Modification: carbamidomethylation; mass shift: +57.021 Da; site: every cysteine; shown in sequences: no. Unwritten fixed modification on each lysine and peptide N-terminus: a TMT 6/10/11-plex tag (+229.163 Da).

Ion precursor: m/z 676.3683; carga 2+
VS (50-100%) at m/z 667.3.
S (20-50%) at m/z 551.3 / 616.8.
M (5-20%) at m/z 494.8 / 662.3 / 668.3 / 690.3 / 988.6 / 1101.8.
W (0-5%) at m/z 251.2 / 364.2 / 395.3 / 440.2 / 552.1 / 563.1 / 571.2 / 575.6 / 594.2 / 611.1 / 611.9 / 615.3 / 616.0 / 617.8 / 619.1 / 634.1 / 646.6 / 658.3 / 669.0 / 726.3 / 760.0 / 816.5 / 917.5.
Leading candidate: FWVPSAALMT
Est. probability: 99%
Intensity explained: 50% | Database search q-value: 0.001 | Source protein: 4-alpha-glucanotransferase (PAPYR_1866, A0ABQ8UTR8) | Position in protein: 214-223 | Species: Paratrimastix pyriformis | Measured neutral mass: 1350.722 Da
Fragment matches: {"precursor-H2O^2": 667.3, "b3": 662.3, "b8": 1101.8, "b7": 988.6, "y7": 690.3, "y2": 251.2, "b6": 917.5, "y3": 364.2}

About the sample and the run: The biological material was derived from Paratrimastix pyriformis. Recorded for this sample: material: cells; tmt channels: differential centrifugation subcellular fractions (LOPIT). The sample was digested using trypsin. Acquisition details: instrument Orbitrap Fusion, fragmentation CID. Fragment tolerance: 0.5 m/z.